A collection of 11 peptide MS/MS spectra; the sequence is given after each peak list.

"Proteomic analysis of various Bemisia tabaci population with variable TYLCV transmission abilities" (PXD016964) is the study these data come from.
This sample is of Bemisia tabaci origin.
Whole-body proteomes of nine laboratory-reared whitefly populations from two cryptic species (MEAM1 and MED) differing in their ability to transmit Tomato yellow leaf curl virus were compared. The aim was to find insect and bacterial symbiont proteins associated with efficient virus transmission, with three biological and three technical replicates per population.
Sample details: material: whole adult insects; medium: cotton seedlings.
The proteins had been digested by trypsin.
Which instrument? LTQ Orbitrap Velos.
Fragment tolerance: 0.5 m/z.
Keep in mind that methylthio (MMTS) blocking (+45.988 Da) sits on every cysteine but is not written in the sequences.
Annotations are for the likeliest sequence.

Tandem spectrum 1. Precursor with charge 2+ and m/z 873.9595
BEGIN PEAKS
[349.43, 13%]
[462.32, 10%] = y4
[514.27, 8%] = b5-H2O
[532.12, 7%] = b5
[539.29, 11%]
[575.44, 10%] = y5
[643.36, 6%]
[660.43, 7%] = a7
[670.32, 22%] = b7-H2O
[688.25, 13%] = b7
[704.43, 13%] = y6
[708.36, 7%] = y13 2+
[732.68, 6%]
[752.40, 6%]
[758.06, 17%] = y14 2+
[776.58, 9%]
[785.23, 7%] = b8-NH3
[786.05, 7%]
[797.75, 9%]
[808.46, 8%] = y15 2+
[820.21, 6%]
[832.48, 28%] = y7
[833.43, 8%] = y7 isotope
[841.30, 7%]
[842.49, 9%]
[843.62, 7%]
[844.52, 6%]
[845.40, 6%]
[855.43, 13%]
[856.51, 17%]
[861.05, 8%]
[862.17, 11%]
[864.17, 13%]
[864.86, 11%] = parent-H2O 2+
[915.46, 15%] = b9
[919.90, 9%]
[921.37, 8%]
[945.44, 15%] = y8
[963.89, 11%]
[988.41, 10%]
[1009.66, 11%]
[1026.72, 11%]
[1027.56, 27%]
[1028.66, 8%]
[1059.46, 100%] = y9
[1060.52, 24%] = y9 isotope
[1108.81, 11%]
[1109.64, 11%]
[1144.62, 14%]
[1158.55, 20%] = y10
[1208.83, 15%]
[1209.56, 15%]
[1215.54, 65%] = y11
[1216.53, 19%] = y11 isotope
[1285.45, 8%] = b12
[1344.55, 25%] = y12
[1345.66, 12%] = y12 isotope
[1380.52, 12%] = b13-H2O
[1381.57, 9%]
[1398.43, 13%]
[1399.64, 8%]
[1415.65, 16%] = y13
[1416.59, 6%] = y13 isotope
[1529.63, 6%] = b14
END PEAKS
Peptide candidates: {"MTVAEGVNLQELIMAK": "very high, 99%"}
Protein's organism: Bemisia tabaci | Precursor neutral mass: 1745.904 Da

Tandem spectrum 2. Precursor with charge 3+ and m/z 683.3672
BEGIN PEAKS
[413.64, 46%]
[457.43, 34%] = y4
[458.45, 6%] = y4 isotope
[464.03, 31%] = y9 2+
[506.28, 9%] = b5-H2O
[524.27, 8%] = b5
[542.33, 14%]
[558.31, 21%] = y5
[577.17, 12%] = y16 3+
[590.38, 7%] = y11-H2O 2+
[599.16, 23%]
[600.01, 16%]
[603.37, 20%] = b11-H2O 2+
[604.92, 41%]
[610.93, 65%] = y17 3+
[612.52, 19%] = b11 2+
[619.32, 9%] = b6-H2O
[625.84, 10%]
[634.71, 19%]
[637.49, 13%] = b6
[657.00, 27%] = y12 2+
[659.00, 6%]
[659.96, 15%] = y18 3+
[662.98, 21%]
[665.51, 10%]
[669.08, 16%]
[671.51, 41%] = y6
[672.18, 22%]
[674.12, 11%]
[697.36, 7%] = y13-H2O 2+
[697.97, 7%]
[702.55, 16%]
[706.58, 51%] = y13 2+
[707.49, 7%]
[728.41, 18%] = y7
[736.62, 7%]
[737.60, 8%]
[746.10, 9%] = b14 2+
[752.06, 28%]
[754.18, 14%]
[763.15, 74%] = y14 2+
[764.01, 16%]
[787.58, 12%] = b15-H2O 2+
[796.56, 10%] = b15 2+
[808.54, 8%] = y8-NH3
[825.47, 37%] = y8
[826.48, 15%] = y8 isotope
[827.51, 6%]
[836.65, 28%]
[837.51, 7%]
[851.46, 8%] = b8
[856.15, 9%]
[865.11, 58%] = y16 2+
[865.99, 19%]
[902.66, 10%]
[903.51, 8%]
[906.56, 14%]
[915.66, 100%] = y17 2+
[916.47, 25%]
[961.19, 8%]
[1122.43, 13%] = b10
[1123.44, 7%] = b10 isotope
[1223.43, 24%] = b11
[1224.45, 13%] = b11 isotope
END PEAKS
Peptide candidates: {"AFTGFIVDRDTPGLTPGRK": "very high, 99%"}
Protein's organism: Bemisia tabaci | Precursor neutral mass: 2047.080 Da

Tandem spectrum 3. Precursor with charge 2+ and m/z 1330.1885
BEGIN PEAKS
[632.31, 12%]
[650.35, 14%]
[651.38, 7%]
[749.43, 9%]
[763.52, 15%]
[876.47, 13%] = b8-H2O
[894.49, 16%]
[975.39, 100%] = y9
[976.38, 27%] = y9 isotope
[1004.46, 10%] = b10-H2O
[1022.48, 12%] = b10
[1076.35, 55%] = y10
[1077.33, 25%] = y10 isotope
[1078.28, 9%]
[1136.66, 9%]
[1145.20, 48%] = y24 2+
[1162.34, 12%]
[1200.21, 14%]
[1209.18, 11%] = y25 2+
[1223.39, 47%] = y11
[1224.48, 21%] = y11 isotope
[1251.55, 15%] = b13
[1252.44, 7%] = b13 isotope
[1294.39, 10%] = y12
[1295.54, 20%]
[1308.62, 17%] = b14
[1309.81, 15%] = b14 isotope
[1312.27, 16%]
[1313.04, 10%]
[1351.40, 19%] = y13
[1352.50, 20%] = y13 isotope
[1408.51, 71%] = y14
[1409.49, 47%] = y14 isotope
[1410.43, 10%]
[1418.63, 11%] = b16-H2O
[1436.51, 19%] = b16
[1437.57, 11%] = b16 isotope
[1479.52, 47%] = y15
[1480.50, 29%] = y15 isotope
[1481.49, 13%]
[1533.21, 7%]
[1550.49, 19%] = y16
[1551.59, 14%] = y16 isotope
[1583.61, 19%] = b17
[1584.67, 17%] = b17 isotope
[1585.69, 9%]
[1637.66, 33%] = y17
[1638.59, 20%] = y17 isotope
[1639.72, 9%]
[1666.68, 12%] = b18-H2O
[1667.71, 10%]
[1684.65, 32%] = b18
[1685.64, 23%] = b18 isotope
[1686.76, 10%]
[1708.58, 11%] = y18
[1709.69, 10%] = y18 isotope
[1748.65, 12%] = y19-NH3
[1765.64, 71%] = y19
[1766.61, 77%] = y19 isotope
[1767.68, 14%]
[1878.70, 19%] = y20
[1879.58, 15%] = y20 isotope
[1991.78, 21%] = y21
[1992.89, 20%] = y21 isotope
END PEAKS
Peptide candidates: {"EIQPSILIGASAAGGAFTPEVLSDMGK": "very high, 99%"}
Protein's organism: Bemisia tabaci | Precursor neutral mass: 2658.362 Da

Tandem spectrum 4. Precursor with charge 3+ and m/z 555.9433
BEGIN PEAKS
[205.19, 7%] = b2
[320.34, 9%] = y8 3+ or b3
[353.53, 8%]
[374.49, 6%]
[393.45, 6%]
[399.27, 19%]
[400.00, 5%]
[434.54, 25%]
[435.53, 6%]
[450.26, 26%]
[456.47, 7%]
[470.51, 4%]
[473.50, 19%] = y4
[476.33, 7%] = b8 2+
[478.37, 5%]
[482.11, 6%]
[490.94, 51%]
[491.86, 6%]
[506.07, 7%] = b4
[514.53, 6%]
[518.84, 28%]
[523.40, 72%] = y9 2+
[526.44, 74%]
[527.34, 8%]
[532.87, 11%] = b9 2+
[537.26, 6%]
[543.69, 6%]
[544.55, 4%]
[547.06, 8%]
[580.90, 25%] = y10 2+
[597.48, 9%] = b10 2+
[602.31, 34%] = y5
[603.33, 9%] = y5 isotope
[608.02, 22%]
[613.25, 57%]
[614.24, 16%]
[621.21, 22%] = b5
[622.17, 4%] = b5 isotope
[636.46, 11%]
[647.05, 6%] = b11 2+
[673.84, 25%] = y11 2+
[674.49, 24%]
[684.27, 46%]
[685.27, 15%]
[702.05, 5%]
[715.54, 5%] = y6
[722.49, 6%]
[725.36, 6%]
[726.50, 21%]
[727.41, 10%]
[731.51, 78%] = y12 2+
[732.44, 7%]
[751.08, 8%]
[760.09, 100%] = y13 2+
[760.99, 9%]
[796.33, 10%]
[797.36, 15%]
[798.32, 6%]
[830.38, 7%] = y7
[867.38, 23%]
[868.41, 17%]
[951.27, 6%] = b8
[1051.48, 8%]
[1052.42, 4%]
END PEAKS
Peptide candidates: {"FGDWDSKDIEVLNK": "very high, 99%"}
Protein's organism: Bemisia tabaci | Precursor neutral mass: 1664.808 Da

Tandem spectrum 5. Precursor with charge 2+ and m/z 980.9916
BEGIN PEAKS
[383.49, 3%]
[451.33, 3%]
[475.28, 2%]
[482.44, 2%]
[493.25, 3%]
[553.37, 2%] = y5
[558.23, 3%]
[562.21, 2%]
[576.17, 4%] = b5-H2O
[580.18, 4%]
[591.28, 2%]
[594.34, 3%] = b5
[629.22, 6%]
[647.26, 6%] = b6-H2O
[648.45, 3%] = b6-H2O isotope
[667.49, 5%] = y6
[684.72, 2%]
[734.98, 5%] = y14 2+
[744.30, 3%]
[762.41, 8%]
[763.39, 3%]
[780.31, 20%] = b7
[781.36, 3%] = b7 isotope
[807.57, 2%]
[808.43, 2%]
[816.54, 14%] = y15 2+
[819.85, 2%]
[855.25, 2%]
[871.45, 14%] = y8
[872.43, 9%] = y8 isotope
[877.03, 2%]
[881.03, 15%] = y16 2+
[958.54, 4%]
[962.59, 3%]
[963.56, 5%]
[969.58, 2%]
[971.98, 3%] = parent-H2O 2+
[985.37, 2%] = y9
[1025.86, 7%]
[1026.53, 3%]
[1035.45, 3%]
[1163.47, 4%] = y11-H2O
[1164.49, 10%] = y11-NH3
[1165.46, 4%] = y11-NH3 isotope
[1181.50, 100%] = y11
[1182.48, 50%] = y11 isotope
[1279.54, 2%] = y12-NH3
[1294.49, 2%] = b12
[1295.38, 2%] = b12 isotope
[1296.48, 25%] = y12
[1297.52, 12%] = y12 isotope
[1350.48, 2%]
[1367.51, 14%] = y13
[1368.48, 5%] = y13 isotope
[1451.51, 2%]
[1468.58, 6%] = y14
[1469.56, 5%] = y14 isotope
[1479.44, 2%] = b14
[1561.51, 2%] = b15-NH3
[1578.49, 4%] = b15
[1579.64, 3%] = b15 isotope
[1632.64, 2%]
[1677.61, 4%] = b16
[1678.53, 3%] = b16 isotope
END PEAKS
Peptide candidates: {"TVEYTADPVNGFNAVVHK": "very high, 99%"}
Precursor neutral mass: 1959.969 Da

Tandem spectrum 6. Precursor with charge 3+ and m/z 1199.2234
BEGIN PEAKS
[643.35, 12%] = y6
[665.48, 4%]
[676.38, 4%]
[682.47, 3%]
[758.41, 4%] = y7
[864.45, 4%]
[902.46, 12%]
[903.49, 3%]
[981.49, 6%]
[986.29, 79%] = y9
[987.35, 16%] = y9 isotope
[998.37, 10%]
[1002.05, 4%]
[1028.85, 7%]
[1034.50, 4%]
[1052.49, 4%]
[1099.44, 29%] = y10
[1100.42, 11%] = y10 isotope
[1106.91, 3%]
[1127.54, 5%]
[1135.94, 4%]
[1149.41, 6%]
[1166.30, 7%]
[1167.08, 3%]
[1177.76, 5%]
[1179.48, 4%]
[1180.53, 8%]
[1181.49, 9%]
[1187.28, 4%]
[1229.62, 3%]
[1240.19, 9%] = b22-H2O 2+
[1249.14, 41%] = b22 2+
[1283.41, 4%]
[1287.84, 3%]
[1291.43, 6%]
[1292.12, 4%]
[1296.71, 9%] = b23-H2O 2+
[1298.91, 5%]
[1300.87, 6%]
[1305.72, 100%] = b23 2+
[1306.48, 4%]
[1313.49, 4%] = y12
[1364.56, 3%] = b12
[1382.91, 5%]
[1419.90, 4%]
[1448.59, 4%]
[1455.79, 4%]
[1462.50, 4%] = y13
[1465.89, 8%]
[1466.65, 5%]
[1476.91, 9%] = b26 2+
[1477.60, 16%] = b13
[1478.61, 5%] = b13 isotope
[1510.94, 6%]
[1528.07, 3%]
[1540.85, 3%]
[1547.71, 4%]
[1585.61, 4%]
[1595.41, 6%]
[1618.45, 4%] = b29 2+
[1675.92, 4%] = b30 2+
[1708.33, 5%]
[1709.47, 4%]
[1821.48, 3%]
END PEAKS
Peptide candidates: {"LEACLPPRPEVIIPDDAEECTLLPMDPNADAR": "high, 90%"}
Protein's organism: Bemisia tabaci | Precursor neutral mass: 3594.648 Da

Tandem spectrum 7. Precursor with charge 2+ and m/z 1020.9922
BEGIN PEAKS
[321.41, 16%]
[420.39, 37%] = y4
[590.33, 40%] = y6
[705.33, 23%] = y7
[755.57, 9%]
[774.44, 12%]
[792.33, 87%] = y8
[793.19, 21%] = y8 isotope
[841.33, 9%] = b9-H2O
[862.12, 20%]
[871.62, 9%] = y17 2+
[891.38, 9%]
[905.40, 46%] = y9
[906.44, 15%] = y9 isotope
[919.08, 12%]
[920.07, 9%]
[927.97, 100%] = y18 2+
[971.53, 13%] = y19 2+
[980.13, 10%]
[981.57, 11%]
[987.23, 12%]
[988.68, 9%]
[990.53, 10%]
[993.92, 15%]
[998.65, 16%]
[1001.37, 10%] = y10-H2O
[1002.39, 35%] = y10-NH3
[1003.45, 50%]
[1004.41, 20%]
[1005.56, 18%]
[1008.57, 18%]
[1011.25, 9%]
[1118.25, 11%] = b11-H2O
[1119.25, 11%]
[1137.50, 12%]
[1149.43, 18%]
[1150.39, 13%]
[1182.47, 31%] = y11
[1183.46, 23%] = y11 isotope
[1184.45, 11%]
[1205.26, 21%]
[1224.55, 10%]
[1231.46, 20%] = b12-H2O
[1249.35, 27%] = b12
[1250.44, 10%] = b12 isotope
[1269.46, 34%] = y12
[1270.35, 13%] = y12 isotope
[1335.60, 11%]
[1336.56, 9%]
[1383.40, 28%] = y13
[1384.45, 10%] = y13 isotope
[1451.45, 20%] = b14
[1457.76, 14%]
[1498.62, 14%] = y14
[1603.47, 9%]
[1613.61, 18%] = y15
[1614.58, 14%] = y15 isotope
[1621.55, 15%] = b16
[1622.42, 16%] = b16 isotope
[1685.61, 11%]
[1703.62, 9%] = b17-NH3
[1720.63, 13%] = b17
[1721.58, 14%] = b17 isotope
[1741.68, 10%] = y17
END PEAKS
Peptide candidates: {"VSLGADDNSYNLSDGIVSSK": "very high, 99%"}
Protein's organism: Bemisia tabaci | Precursor neutral mass: 2039.970 Da

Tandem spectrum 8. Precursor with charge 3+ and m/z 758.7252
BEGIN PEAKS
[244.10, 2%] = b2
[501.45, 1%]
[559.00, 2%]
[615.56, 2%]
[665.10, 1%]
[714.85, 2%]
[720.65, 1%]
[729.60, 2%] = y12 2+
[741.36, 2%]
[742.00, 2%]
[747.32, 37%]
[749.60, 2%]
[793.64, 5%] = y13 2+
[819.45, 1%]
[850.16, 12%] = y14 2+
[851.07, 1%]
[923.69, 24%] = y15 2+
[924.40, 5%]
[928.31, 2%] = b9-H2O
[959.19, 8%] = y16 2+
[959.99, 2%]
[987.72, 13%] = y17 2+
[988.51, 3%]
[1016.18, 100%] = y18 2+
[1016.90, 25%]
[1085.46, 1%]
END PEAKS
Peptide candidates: {"DQGGAFLQEVIDRLEEEVVK": "very high, 99%"}
Protein's organism: Bemisia tabaci | Precursor neutral mass: 2273.154 Da

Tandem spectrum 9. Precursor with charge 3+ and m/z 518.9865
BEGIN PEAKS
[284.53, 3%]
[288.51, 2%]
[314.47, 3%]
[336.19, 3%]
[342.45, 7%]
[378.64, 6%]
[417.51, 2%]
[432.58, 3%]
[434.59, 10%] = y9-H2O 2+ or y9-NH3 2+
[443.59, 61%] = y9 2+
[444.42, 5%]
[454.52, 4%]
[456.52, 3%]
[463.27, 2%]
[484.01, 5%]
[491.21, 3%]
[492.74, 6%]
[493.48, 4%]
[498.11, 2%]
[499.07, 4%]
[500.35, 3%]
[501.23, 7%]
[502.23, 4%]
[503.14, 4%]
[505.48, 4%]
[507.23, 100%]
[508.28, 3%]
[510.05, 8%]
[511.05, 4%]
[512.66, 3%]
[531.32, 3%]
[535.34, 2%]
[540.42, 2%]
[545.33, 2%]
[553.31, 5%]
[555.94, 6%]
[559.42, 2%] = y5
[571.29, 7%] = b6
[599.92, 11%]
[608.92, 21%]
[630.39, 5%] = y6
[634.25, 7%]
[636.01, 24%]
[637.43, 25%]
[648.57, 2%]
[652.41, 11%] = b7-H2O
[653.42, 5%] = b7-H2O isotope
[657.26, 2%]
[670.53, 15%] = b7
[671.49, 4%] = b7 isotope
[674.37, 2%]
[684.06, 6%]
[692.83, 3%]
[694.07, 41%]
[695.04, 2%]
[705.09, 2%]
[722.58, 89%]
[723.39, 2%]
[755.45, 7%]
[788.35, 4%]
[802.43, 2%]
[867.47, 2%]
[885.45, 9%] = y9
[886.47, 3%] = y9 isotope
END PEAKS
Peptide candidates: {"VATISVVPSAASLVIK": "high, 90%"}
Protein's organism: Bemisia tabaci | Precursor neutral mass: 1553.938 Da

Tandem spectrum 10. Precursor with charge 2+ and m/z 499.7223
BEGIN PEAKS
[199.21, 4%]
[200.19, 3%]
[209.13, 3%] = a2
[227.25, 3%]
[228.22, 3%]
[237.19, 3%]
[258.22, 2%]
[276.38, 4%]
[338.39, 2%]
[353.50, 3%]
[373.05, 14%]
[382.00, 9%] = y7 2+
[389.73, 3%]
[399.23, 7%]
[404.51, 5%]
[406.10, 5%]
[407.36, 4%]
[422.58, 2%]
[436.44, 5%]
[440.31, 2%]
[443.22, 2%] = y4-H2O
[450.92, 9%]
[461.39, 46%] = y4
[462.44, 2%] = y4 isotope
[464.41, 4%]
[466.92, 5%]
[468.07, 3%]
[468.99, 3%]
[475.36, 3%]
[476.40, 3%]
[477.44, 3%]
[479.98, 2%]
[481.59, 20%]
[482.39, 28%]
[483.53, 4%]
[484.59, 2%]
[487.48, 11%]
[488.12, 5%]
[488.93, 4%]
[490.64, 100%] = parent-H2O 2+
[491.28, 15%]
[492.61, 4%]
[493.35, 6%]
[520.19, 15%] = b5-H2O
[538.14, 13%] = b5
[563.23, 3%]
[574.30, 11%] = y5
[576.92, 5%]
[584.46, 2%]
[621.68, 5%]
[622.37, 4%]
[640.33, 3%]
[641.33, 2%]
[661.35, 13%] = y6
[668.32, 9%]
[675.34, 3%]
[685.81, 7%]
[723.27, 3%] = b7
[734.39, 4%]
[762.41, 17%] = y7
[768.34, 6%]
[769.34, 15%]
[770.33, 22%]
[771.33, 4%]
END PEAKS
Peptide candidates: {"SCTSLGQTR": "very high, 99%"}
Protein's organism: Bemisia tabaci | Precursor neutral mass: 997.430 Da

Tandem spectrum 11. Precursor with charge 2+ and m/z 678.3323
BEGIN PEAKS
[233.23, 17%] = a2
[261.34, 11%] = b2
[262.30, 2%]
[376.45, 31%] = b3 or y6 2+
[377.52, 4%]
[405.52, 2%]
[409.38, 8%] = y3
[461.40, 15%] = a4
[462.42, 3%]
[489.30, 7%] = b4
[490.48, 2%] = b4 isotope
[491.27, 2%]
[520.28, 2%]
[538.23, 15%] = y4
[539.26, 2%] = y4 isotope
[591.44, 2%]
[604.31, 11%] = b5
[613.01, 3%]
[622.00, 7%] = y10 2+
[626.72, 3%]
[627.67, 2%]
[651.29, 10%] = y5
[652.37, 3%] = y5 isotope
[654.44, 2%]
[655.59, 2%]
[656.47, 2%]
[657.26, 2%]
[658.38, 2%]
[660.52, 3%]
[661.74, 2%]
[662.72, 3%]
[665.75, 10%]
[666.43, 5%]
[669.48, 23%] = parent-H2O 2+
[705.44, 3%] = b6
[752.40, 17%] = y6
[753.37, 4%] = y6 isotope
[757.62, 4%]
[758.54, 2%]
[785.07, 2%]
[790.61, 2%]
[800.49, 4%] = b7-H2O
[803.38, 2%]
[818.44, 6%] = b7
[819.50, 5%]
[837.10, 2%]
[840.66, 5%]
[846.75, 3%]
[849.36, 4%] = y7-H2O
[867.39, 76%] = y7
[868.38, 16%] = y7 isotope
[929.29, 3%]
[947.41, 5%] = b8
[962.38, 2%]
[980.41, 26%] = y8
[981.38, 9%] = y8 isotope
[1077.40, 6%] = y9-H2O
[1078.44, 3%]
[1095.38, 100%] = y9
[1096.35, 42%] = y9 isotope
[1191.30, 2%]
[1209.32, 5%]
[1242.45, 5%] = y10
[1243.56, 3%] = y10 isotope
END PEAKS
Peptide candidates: {"LFDIDTLECLK": "very high, 99%"}
Protein's organism: Bemisia tabaci | Precursor neutral mass: 1354.650 Da